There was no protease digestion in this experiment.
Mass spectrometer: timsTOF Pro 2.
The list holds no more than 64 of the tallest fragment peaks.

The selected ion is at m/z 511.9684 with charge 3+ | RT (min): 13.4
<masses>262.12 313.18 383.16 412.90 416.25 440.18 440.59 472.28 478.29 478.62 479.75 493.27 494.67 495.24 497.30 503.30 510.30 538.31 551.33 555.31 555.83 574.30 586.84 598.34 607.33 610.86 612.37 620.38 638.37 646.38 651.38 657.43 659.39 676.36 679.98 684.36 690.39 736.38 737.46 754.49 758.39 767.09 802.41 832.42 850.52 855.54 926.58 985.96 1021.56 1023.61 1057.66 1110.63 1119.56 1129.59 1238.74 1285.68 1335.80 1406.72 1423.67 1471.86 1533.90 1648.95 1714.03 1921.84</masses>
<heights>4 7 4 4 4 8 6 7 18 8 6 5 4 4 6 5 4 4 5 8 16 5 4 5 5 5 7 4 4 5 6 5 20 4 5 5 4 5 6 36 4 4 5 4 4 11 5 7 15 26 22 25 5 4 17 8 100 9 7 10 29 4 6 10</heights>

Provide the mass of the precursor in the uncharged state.
The m/z less the proton mass (1.00728), all multiplied by 3, is 1532.883 Da.

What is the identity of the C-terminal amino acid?
Leucine or isoleucine, symbol L/I.

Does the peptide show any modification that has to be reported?
Nope.

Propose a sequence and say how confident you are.
TPPKSPATPKQLRL [99%]

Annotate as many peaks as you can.
y5 657.43 | y6 754.49 | y7 855.54 | y8 926.58 | y9 1023.61 | y10 1110.63 | y10++ 555.83 | y11 1238.74 | y12 1335.80 | y13+++ 478.29 | b10++ 503.30 | y6-NH3 737.46 | y11-H2O++ 610.86 | y12-H2O++ 659.39 | b5-H2O 493.27 | parent 1533.90 | PKS internal 313.18